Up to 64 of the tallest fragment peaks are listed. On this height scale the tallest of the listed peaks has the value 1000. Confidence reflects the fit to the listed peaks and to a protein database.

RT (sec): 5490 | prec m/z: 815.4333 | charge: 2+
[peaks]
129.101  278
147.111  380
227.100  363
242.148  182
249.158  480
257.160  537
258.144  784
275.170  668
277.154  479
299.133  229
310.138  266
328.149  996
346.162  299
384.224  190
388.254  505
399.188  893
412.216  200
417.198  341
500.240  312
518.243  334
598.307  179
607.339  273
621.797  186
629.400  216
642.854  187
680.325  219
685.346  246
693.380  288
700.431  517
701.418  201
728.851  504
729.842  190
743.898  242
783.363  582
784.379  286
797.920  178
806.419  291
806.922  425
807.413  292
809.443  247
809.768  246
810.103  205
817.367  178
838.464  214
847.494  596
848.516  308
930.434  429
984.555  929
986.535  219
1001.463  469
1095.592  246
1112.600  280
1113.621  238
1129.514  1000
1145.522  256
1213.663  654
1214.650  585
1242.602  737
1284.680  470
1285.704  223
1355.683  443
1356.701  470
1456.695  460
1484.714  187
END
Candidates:
* (+42.01)-TTTATQHFAQLLQK (0.99)
Mods: acetylation on the N-terminus | Chemical formula: C72H116N20O23 | Intensity explained: 67% | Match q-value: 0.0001 | Measured neutral mass: 1628.852 Da
Identified fragments:
129.101 y1-H2O
147.111 y1
227.100 b2-H2O
242.148 internal QL
257.160 y2-H2O
258.144 y2-NH3
275.170 y2
328.149 b3-H2O
346.162 b3
388.254 y3
399.188 b4-H2O
417.198 b4
500.240 b5-H2O
518.243 b5
607.339 y10++
621.797 b11++
629.400 y5
642.854 y11++
693.380 y12++
700.431 y6
743.898 y13++
783.363 b7
806.419 precursor-H2O++
806.922 precursor-NH3++
847.494 y7
930.434 b8
984.555 y8
1001.463 b9
1095.592 y9-NH3
1112.600 y9
1129.514 b10
1213.663 y10
1242.602 b11
1284.680 y11
1355.683 b12

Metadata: Recorded for this sample: organism: Saccharomyces cerevisiae. The enzyme used for digestion was trypsin. Dissociation method: HCD.